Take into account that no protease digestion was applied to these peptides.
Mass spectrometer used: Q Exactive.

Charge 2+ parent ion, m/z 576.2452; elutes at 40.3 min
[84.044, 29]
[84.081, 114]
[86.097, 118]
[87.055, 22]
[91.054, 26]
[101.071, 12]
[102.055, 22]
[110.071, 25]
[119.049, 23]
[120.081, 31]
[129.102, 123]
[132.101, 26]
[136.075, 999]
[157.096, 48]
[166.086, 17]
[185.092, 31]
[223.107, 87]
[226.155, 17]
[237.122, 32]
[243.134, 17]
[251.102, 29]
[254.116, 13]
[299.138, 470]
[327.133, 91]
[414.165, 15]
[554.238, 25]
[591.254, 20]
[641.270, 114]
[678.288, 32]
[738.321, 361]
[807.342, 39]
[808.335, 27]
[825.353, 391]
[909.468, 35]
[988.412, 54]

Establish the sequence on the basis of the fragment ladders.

Since the precursor at m/z 576.2452 has charge 2+, its neutral mass is 1150.476 Da.

Take water plus a proton (19.018) as the start and read the y series from the C-terminus:
y1 166.086: +147.068 = F
y? 554.238: +388.152 = a stretch of undetermined residues
y? 641.270: +87.032 = S
y? 738.321: +97.051 = P
y? 825.353: +87.032 = S
y? 988.412: +163.059 = Y
The whole peptide (MH+) lies 163.07 above the last y ion, matching Y

Here is the b series, read from the N-terminus and starting from a proton (1.007):
b2 327.133: +326.126 = a gap consistent with Y + Y
b3 414.165: +87.032 = S

Combined: YYSPS[388.152]F. These steps give only the mass of each gap.

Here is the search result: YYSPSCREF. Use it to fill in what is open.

CRE weighs 388.153, for the gap of 388.152.
Calculated mass 1150.475 Da; observed 1150.476 Da.

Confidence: 99%
Assigned peaks:
- 136.075: immonium Y
- 299.138: a2
- 825.353: y7
- 738.321: y6
- 641.270: y5
- 327.133: b2
- 223.107: internal-YS-CO
- 988.412: y8
- 157.096: internal-SP-CO
- 807.342: y7-H2O
- 120.081: immonium F
- 185.092: internal-SP
- 251.102: internal-YS
- 84.044: immonium E-H2O
- 554.238: y4
- 102.055: immonium E
- 166.086: y1
- 414.165: b3